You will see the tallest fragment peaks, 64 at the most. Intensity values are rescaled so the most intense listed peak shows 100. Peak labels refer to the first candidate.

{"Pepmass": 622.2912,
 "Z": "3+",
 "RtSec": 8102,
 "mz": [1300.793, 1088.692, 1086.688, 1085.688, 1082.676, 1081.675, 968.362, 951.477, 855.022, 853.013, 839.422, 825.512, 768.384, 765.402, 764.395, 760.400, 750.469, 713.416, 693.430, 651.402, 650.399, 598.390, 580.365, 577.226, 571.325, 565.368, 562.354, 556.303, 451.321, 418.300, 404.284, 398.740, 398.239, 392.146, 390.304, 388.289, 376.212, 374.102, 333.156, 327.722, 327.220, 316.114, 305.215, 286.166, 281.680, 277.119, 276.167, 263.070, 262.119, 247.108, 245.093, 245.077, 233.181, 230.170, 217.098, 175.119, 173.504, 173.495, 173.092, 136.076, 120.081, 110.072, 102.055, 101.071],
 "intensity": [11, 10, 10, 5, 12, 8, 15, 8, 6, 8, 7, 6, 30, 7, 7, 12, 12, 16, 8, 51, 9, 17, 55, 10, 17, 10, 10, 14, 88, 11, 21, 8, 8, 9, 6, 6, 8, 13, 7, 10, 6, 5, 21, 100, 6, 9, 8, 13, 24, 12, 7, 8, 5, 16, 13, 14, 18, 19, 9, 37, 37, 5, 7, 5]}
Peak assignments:
y(1) +K(+304.21): 451.321
y(2) +E: 580.365
y(3) +A: 651.402
y(4) +V: 750.469
b(2) +FN: 262.119
b(3) +A: 333.156
b(5) +DE: 577.226
b(8) +FED: 968.362
y(2)-H2O: 562.354
y(2)-H2O(2+): 281.680
b(2)-NH3: 245.093
internal-ADE: 316.114
internal-DEF: 392.146
imm. E: 102.055
imm. F: 120.081
cleaved tag: 305.215
Peptide candidates: {"FNADEFEDM(+15.99)VAEK(+304.21)": "99%"}
Elemental formula: C75[13C]7H122N16[15N]2O29S
Calculated mass: 1863.8521 Da
Precursor error: -0.2 ppm
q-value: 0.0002
Neutral mass: 1863.852 Da

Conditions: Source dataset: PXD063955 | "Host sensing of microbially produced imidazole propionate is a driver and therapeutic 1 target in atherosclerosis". Sample origin: Mus musculus. Proteins were proteolysed with trypsin. Note that the data were acquired on Orbitrap Fusion with HCD fragmentation.